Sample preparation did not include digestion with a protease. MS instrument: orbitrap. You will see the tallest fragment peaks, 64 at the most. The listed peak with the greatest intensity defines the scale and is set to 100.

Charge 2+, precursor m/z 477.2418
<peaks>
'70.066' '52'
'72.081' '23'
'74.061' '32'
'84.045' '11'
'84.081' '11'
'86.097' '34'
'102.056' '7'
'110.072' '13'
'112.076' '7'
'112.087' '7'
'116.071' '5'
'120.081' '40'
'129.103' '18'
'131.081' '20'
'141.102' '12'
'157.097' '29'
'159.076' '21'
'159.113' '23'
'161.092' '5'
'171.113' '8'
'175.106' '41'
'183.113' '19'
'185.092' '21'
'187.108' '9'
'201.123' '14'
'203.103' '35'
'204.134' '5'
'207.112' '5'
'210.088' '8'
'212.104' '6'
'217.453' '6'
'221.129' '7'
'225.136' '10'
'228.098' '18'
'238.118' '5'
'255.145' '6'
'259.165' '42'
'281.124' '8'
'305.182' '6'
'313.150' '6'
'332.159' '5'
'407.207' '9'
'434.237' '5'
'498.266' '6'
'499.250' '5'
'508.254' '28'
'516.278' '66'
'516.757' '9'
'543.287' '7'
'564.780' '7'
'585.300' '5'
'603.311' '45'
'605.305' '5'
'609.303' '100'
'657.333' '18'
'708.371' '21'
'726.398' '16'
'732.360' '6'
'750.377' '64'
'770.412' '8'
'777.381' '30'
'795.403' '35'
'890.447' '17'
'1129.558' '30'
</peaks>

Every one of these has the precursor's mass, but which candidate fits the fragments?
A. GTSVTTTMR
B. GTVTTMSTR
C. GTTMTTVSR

It's A: GTSVTTTMR. The b and y ions that match come to 6 for A, 2 for B and 2 for C.

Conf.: almost certain, 99%
Annotated peaks: 609.303 y5, 795.403 y7, 74.061 Imm-T, 508.254 y4, 72.081 Imm-V, 159.076 b2, 708.371 y6, 131.081 a2, 228.098 b3-H2O, 407.207 y3, 112.087 Imm-R-NH3
Probably mixed in: TTFSPNTGK (2+, m/z 476.74): 203.103 b2, 204.134 y2, 305.182 y3, 516.278 y5, 603.311 y6, 750.377 y7